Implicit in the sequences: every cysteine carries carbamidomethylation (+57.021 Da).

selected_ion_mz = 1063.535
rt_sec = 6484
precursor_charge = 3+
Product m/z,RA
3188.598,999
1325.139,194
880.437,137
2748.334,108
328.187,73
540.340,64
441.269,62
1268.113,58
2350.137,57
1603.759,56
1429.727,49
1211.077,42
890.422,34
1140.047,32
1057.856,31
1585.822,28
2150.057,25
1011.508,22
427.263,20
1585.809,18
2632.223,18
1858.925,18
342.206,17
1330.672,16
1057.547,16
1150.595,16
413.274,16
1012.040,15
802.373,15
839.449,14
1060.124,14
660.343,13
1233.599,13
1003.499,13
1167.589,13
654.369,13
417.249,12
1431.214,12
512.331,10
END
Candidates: {"VDILVNNAAEQYVRPCITEITEQDLER": 0.99}
Modifications: only the fixed ones | Molecular formula: C136H222N38O48S | Theoretical neutral mass: 3187.5819 Da | Backbone bonds with an ion: 17 of 26 | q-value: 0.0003 | Neutral mass: 3187.583 Da
Peaks accounted for:
mz,ion
417.25,y3
660.34,y5
890.42,y7
1003.50,y8
1233.60,y10
1603.76,y13
802.37,y13^2+
880.44,y14^2+
1858.93,y15
1011.51,y16^2+
2150.06,y17
1140.05,y18^2+
2350.14,y19
1211.08,y20^2+
1268.11,y21^2+
1325.14,y22^2+
2748.33,y23
1431.21,y24^2+
328.19,b3
441.27,b4
540.34,b5
654.37,b6
839.45,b8
1167.59,b11
1330.67,b12
1429.73,b13
1585.82,b14
2632.22,y22-NH3
1150.60,b11-NH3
413.27,a4
1057.55,precursor-H2O^3+
1057.86,precursor-NH3^3+
3188.60,precursor
342.21,int. DIL

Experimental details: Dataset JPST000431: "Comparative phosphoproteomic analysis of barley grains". Recorded for this sample: organism: Hordeum vulgare; material: seed embryo; extract: phosphopeptide enrichment (HAMMOC). The peptides come from proteins digested with trypsin. Measured on TripleTOF 5600.